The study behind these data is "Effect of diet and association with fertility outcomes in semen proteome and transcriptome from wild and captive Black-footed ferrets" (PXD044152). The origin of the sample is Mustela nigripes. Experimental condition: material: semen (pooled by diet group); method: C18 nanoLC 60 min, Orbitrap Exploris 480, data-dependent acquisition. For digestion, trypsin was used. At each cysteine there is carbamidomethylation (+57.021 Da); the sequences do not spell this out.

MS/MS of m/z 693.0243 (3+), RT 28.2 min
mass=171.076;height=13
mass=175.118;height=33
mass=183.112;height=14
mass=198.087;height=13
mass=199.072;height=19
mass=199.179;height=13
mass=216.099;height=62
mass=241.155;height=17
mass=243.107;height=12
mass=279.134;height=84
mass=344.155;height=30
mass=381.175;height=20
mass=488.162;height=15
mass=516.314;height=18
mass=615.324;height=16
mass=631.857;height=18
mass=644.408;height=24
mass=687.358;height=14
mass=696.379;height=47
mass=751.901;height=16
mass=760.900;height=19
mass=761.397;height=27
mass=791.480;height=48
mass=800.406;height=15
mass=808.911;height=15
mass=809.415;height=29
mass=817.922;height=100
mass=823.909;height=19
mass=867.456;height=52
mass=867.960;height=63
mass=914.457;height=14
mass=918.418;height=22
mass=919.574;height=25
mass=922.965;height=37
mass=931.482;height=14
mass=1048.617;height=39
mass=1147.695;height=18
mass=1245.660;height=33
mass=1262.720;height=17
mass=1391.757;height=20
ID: TNQVNEEDVEKFKELVR
Est. probability: 99%
Formula: C89H145N25O32
Error: +1.1 ppm
Intensity explained: 74%
Order taken from the database: T1-N2, E14-V16
Peak labels:
y(1) +R 175.118
y(4) +ELV 516.314
y(5) +K 644.408
y(6) +F 791.480
y(7) +K 919.574
y(8) +E 1048.617
y(9) +V 1147.695
y(10) +D 1262.720
y(10)++ 631.857
y(11) +E 1391.757
y(11)++ 696.379
y(12)++ +E 760.900
y(13)++ +N 817.922
y(14)++ +V 867.456
y(15)++ +Q 931.482
b(2) +TN 216.099
b(3) +Q 344.155
y(12)-H2O++ 751.901
y(13)-H2O++ 808.911
y(13)-NH3++ 809.415
y(15)-NH3++ 922.965
b(2)-H2O 198.087
b(2)-NH3 199.072
internal NQ 243.107
internal NEED 488.162
y(12)++ isotope 761.397
y(14)++ isotope 867.960